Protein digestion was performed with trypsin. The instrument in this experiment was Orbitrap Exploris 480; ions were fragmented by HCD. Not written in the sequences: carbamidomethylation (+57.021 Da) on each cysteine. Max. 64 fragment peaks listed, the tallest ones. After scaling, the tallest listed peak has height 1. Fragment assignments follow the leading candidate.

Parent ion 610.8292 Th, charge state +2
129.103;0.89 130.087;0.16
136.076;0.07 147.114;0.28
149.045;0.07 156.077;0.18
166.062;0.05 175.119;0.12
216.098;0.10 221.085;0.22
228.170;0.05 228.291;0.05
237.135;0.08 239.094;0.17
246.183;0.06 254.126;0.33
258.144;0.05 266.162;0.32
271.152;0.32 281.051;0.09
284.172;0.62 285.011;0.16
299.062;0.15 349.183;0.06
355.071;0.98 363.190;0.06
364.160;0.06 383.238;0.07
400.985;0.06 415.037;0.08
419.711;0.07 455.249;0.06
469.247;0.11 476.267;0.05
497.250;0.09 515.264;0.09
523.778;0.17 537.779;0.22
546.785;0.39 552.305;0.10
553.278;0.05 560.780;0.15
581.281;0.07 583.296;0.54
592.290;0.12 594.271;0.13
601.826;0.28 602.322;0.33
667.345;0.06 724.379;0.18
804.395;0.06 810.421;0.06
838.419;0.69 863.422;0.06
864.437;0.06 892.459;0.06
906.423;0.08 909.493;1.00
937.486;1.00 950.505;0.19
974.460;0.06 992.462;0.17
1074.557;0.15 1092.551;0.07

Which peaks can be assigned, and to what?
147.114 is y1, 284.172 is y2, 383.238 is y3, 950.505 is y9, 271.152 is b2, 497.250 is b4, 724.379 is b7, 838.419 is b8, 419.711 is b8(2+), 937.486 is b9, 469.247 is b9(2+), 1074.557 is b10, 537.779 is b10(2+), 129.103 is y1-H2O, 130.087 is y1-NH3, 266.162 is y2-H2O, 254.126 is b2-NH3, 594.271 is b6-NH3, 810.421 is a8, 909.493 is a9, 601.826 is p-H2O(2+), 602.322 is p-NH3(2+), 237.135 is int. VH

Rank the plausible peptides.
NRPEGGLNVHK
Match confidence: confident

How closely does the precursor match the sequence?
Using the theoretical m/z of 610.8284, one obtains an error of +1.4 ppm.

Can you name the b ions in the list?
b2, b4, b7, b8, b9 and b10.